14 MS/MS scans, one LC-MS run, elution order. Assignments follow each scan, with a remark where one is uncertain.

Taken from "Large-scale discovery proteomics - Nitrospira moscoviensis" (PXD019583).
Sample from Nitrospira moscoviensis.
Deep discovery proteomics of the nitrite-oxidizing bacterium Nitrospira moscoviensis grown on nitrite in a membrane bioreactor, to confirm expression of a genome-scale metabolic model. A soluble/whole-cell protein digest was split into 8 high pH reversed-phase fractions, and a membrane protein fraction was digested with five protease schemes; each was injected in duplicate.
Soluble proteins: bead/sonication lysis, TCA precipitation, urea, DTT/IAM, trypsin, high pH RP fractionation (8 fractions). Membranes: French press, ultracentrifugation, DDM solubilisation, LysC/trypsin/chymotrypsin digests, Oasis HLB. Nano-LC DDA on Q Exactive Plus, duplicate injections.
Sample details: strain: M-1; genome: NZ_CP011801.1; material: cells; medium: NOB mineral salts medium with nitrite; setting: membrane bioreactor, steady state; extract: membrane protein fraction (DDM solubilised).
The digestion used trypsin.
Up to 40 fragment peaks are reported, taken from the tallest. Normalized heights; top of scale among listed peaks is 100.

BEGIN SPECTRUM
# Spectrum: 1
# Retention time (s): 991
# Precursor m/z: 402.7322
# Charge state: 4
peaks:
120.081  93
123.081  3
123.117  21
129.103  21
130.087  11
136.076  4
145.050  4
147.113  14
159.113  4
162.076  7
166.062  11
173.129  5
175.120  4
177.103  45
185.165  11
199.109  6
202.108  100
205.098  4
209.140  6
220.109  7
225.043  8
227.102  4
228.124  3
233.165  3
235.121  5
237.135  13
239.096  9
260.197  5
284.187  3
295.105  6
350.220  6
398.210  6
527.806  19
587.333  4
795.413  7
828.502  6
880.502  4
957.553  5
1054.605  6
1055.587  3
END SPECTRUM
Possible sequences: {"GFIVHPEANRVQIK": "highly likely, 90%"}
Formula: C73H118N22O19; Bond coverage: 6 of 13; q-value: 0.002; Observed mass: 1606.900 Da; Peptide ends: one end was not made by the enzyme; Order not shown by the fragments: G1-F2, I3-H5, A8-Q12
Peak annotations:
  147.11 y1
  260.20 y2
  828.50 y7
  957.55 y8
  1054.61 y9
  527.81 y9^2
  205.10 b2
  129.10 y1-H2O
  130.09 y1-NH3
  587.33 y10-H2O^2
  177.10 a2
  199.11 int PE-CO
  209.14 int VH-CO
  227.10 int PE
  235.12 int HP
  237.14 int VH
  350.22 int IVH
  120.08 F immonium

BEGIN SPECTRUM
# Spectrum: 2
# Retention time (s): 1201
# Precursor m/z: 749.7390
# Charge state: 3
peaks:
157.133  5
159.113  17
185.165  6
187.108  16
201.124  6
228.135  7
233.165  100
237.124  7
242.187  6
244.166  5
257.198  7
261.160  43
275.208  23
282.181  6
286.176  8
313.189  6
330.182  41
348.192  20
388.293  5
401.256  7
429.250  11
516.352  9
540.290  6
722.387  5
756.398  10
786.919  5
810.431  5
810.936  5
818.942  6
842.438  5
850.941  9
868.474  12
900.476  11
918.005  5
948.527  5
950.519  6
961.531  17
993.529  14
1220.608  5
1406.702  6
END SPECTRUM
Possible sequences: {"FLSVVQEGRPNLQM[Oxidation]DQIKK picked at isotope +1": "almost certain, 99%"}
Formula: C98H164N28O30S; Bond coverage: 9 of 18; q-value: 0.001; Observed mass: 2246.195 Da (M+1 peak); Order not shown by the fragments: F1-L2, G8-D15
Peak annotations:
  275.21 y2
  388.29 y3
  516.35 y4
  722.39 y12^2
  786.92 y13^2
  850.94 y14^2
  900.48 y15^2
  993.53 y17^2
  261.16 b2
  348.19 b3
  257.20 y2-H2O
  818.94 y14-CH4SO^2
  868.47 y15-CH4SO^2
  961.53 y17-CH4SO^2
  330.18 b3-H2O
  429.25 b4-H2O
  842.44 b8-H2O
  233.17 a2
  159.11 int SV-CO
  187.11 int SV
  201.12 int LS
  228.14 int VQ
  242.19 int IK
  286.18 int SVV

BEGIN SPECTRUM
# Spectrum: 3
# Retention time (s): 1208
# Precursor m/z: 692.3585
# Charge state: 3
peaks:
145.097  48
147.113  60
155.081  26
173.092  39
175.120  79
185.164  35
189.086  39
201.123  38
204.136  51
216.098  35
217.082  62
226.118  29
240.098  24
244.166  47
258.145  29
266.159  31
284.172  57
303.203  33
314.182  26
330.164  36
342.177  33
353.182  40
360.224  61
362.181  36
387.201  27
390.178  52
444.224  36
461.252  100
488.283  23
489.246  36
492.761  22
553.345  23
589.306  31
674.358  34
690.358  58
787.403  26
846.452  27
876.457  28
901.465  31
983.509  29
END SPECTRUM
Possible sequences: {"ATTNLSPRDELSVTGTFHK picked at isotope +1": "more likely than not, 65%", "ATTN[Deamidated]LSPRDELSVTGTFHK": "less likely, 25%"}
The 1 Da shift has two readings: isotope or deamidation.
Observed mass: 2074.054 Da (M+1 peak)
Peak annotations under the best match:
  147.11 y1
  284.17 y2
  589.31 y5
  690.36 y6
  876.46 y8
  787.40 y14^2
  173.09 b2
  266.16 y2-H2O
  155.08 b2-H2O
  145.10 a2
  258.15 int VTG
  330.16 int ELS

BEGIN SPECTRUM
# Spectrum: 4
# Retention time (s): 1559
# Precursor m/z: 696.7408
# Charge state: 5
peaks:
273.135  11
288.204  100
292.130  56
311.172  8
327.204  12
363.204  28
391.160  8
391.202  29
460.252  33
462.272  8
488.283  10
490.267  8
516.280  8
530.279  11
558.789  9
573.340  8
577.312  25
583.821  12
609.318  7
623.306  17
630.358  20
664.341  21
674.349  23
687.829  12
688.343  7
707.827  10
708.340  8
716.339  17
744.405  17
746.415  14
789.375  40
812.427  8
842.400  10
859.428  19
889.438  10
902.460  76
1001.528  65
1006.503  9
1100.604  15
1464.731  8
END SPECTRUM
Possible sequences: {"RKHNHTDGLGEEGPN[Deamidated]GEGKPVNFFDNGIGDIR picked at isotope +2": "about even, 50%", "RKHNHTDGLGEEGPNGEGKPVN[Deamidated]FFDNGIGDIR picked at isotope +2": "less likely, 35%", "RKHNHTDGLGEEGPNGEGKPVNFFDNGIGDIR picked at isotope +3": "less likely, 5%"}
The 1 Da shift has two readings: isotope or deamidation.
Observed mass: 3478.668 Da (M+2 peak)
Peak annotations under the best match:
  288.20 y2
  460.25 y4
  573.34 y5
  630.36 y6
  744.41 y7
  859.43 y8
  1006.50 y9
  889.44 b7
  530.28 b9^2
  558.79 b10^2
  623.31 b11^2
  687.83 b12^2
  716.34 b13^2
  842.40 y8-NH3
  707.83 b13-NH3^2
  311.17 int PVN

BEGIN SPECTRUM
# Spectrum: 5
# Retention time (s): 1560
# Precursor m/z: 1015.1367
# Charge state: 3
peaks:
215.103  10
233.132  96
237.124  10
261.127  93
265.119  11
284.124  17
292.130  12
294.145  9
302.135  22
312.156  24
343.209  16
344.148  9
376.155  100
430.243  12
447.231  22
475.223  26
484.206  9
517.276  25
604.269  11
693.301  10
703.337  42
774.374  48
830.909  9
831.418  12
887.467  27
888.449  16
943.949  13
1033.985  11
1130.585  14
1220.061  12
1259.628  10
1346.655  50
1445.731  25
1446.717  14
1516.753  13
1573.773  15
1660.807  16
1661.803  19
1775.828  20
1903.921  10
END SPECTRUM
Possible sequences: {"M[Oxidation]LDVEATEAYQDSGAVSEDKLAGESSPAR picked at isotope +1": "almost certain, 99%"}
Formula: C125H200N34O52S; Bond coverage: 20 of 28; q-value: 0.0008; Observed mass: 3042.388 Da (M+1 peak); Order not shown by the fragments: M1-L2, A6-A9, D19-K20, G23-E24, P27-R29
Peak annotations:
  343.21 y3
  430.24 y4
  517.28 y5
  703.34 y7
  774.37 y8
  887.47 y9
  1130.59 y11
  1259.63 y12
  1346.66 y13
  1445.73 y14
  1516.75 y15
  1573.77 y16
  1660.81 y17
  830.91 y17^2
  1775.83 y18
  1903.92 y19
  1033.99 y20^2
  1220.06 y24^2
  261.13 b2
  376.16 b3
  475.22 b4
  604.27 b5
  943.95 y19-NH3^2
  312.16 b3-CH4SO
  233.13 a2
  447.23 a4
  215.10 int DV
  284.12 int EAT-H2O
  292.13 int YQ
  302.14 int EAT
  344.15 int DVE
  831.42 y17^2 13C
  1661.80 y17 13C

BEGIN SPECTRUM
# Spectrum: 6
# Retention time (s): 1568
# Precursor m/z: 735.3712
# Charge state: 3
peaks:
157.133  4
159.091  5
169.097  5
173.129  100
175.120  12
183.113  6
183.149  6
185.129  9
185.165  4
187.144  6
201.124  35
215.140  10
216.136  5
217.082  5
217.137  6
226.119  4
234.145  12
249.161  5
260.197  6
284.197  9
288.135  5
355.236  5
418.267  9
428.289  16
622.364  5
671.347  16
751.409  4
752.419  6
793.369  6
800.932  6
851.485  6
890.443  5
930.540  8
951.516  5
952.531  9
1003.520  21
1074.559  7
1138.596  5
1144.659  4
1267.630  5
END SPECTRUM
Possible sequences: {"SLTDADHRKFADEALDALSK picked at isotope +1": "about even, 60%", "something else": "about even, 40%"}
Observed mass: 2203.092 Da (M+1 peak)
Peak annotations:
  234.15 y2
  418.27 y4
  800.93 y14^2
  201.12 b2
  216.14 y2-H2O
  183.11 b2-H2O
  173.13 a2
  157.13 int AL-CO
  185.13 int AL
  187.14 int LT-CO
  215.14 int LT
  217.08 int TD

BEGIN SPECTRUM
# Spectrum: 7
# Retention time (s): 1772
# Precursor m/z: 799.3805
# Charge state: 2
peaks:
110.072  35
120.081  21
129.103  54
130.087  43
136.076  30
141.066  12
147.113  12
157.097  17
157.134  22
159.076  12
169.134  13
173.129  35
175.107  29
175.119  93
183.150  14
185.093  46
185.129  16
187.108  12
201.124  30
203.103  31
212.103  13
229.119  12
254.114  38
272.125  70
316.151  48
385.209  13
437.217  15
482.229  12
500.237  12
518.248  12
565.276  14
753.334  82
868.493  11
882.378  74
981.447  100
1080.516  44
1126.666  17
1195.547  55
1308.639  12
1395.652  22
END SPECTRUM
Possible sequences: {"TTSLDVVEGMQFDR": "almost certain, 99%"}
Formula: C67H108N18O25S; Bond coverage: 9 of 13; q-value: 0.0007; Observed mass: 1596.746 Da; Peptide ends: one end was not made by the enzyme; Order not shown by the fragments: S3-L4, G9-M10, F12-D13
Peak annotations:
  175.12 y1
  437.22 y3
  565.28 y4
  753.33 y6
  882.38 y7
  981.45 y8
  1080.52 y9
  1195.55 y10
  1395.65 y12
  203.10 b2
  518.25 b5
  482.23 y8-H2O^2
  185.09 b2-H2O
  272.13 b3-H2O
  385.21 b4-H2O
  500.24 b5-H2O
  175.11 a2
  173.13 int SL-CO
  201.12 int SL
  229.12 int LD
  316.15 int SLD
  120.08 F immonium

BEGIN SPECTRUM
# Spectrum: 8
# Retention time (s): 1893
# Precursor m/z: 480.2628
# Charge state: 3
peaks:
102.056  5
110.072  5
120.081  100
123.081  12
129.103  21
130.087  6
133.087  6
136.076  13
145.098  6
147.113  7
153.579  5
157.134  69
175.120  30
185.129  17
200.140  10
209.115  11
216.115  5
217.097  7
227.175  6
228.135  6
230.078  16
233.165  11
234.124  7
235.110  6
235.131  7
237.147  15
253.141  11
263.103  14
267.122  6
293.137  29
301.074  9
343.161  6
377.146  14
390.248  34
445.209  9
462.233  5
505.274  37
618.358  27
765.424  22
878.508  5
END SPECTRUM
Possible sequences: {"ALFDNLFLN[Deamidated]SKR": "almost certain, 99%"}
Formula: C66H103N17O19; Bond coverage: 7 of 11; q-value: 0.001; Observed mass: 1437.767 Da; Order not shown by the fragments: A1-L2, F3-N5, S10-K11
Peak annotations:
  175.12 y1
  390.25 y3
  505.27 y4
  253.14 y4^2
  618.36 y5
  765.42 y6
  878.51 y7
  185.13 b2
  157.13 a2
  200.14 int NL-CO
  228.14 int NL
  230.08 int DN
  235.11 int FD-CO
  263.10 int FD
  343.16 int DNL
  377.15 int FDN
  120.08 F immonium

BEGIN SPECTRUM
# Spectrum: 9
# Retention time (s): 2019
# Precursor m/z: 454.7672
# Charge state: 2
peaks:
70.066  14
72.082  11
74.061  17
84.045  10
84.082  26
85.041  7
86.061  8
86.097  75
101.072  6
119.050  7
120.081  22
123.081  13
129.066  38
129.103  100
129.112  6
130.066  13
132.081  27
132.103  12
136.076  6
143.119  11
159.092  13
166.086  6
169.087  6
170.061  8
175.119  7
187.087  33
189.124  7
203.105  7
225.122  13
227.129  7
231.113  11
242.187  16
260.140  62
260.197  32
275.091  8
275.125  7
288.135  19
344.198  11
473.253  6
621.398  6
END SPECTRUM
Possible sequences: no peptide assigned
Observed mass: 907.520 Da

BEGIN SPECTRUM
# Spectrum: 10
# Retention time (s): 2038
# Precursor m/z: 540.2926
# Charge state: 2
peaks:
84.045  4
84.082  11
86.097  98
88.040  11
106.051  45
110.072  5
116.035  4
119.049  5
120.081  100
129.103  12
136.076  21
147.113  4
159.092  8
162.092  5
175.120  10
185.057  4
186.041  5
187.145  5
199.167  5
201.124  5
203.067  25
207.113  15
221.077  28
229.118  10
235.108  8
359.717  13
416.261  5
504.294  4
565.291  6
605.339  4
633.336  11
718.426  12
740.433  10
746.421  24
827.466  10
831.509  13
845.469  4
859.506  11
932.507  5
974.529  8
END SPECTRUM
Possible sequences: {"FSIRELLDS": "almost certain, 99%"}
Formula: C48H78N12O16; Bond coverage: 7 of 8; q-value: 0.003; Observed mass: 1078.571 Da; Peptide ends: one end was not made by the enzyme; Order not shown by the fragments: I3-R4
Peak annotations:
  106.05 y1
  221.08 y2
  845.47 y7
  932.51 y8
  235.11 b2
  504.29 b4
  633.34 b5
  746.42 b6
  859.51 b7
  974.53 b8
  88.04 y1-H2O
  203.07 y2-H2O
  827.47 y7-H2O
  207.11 a2
  605.34 a5
  718.43 a6
  831.51 a7
  201.12 int SI
  229.12 int LD
  84.05 E-H2O immonium
  86.10 L/I immonium
  120.08 F immonium

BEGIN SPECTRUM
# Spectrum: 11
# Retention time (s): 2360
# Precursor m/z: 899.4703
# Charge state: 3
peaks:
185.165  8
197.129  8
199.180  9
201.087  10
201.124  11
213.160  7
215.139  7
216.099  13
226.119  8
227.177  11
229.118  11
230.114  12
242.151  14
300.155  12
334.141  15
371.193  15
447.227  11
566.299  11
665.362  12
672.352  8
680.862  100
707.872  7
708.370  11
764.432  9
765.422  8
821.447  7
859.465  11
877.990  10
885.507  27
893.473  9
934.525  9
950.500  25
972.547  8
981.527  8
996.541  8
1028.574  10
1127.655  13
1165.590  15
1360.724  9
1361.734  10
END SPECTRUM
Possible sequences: {"GLADVQQELAYFPYQLTEQGGVIR picked at isotope +1": "about even, 60%", "something else": "about even, 40%"}
Observed mass: 2695.389 Da (M+1 peak)
Peak annotations:
  859.47 y8
  972.55 y9
  1360.72 y12
  680.86 y12^2
  242.15 b3
  672.35 y12-NH3^2
  566.30 b6-H2O
  300.16 int LAD
  371.19 int QEL
  1361.73 y12 13C

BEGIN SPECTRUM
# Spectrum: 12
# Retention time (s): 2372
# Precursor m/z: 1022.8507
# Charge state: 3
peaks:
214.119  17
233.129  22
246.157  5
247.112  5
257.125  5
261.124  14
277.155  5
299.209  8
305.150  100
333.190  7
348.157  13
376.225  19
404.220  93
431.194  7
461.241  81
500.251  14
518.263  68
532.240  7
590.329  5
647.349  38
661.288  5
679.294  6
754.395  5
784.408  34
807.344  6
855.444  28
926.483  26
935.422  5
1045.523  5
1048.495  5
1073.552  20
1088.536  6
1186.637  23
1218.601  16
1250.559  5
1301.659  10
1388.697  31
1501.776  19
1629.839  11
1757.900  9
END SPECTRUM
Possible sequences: {"[Formyl]-IYVGGLPYSTTEQQLSDLFAAHGSVASAR": "highly likely, 85%", "something else": "less likely, 15%"}
Formula: C136H208N36O45; Bond coverage: 20 of 28; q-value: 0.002; Observed mass: 3065.530 Da; Order not shown by the fragments: I1-Y2, P7-Y8, S9-E12, S24-A26, A28-R29
Peak annotations:
  246.16 y2
  333.19 y3
  590.33 y6
  647.35 y7
  784.41 y8
  855.44 y9
  926.48 y10
  1073.55 y11
  1186.64 y12
  1301.66 y13
  1388.70 y14
  1501.78 y15
  1629.84 y16
  1757.90 y17
  1088.54 y21^2
  1218.60 y23^2
  305.15 b2
  404.22 b3
  461.24 b4
  518.26 b5
  500.25 b5-H2O
  277.16 a2
  376.23 a3
  214.12 int VGG
  233.13 int PY-CO
  257.13 int QQ
  261.12 int PY
  348.16 int PYS
  679.29 int PYSTTE

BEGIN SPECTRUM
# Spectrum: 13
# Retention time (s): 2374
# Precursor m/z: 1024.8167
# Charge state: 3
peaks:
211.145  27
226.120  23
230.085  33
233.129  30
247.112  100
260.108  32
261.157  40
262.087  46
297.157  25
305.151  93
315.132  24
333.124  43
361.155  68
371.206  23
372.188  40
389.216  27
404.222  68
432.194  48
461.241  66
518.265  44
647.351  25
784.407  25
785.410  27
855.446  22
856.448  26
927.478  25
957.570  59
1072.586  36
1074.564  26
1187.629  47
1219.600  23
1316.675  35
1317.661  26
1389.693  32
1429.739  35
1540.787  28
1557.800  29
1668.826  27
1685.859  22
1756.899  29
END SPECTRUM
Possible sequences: {"VM[Oxidation]NAEMGAMYAEAQQLEDDLRWIQNK picked at isotope +2": "almost certain, 99%"}
Formula: C130H204N36O44S3; Bond coverage: 13 of 25; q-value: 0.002; Observed mass: 3071.428 Da (M+2 peak); Order not shown by the fragments: V1-M2, E5-E12, L20-I23, N25-K26
Peak annotations:
  261.16 y2
  389.22 y3
  957.57 y7
  1072.59 y8
  1187.63 y9
  1316.68 y10
  1429.74 y11
  1557.80 y12
  1685.86 y13
  1756.90 y14
  247.11 b2
  361.16 b3
  432.19 b4
  371.21 y3-H2O
  372.19 y3-NH3
  1540.79 y12-NH3
  1668.83 y13-NH3
  297.16 b3-CH4SO
  260.11 int MGA
  262.09 int M[Oxidation]N
  315.13 int NAE
  333.12 int M[Oxidation]NA

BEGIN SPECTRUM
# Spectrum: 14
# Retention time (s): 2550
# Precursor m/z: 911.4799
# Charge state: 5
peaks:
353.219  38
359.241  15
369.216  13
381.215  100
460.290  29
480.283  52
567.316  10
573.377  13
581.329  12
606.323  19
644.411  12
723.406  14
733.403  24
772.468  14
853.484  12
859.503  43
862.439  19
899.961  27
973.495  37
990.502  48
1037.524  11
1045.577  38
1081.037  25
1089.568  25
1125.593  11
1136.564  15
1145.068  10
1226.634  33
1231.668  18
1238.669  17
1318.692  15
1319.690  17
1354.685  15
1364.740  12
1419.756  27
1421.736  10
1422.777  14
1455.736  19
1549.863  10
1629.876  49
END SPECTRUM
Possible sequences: {"AIGPEILEDLVRLEGVNLAQMQSQFTELTQHVQEWTSLAR picked at isotope +3": "highly likely, 85%", "something else": "less likely, 15%"}
Formula: C200H321N55O64S; Bond coverage: 14 of 39; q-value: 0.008; Observed mass: 4552.363 Da (M+3 peak); Order not shown by the fragments: A1-I6, L7-M21, T26-L28, W35-S37, L38-R40
Peak annotations:
  359.24 y3
  733.40 y6
  862.44 y7
  990.50 y8
  1089.57 y9
  1226.63 y10
  1354.69 y11
  1455.74 y12
  899.96 y15^2
  973.50 y16^2
  1037.52 y17^2
  1081.04 y18^2
  1145.07 y19^2
  581.33 b6
  1136.56 y19-NH3^2